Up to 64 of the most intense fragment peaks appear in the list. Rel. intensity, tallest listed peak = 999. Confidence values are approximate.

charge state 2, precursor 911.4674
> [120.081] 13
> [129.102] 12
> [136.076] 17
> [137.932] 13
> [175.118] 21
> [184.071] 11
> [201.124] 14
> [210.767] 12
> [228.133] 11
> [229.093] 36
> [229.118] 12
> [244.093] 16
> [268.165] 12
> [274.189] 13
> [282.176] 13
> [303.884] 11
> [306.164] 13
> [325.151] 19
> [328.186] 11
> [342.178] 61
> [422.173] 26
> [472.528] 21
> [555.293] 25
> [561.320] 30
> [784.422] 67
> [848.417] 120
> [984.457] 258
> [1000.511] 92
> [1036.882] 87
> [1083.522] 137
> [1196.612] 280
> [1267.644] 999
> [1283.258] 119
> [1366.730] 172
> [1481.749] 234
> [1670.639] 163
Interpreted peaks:
- y1+ +R, 175.118
- y4+ +SWL, 561.320
- y7+ +YME, 984.457
- y8+ +V, 1083.522
- y9+ +L, 1196.612
- y10+ +A, 1267.644
- y11+ +V, 1366.730
- b2+ +NN, 229.093
- b3+ +L, 342.178
- b5+ +NV, 555.293
- b3-NH3+, 325.151
- int. NL, 228.133
- Imm-Y, 136.076
Potential peptides: {"NNLNVALVYMESWLR": 0.99}
Modifications: none
Chemical formula: C82H128N22O23S
Calculated mass: 1820.9243 Da
Mass error: -2.2 ppm
Explained intensity: 65%
Order taken from the database: Y9-E11, S12-L14

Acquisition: Organism: Polytomella sp. SAG 198.80. The sample: strain: SAG 198.80; material: cells; medium: HAP medium with acetate (1 gC/L); time: exponential growth phase. The enzyme used for digestion was trypsin. MS used: Q Exactive HF.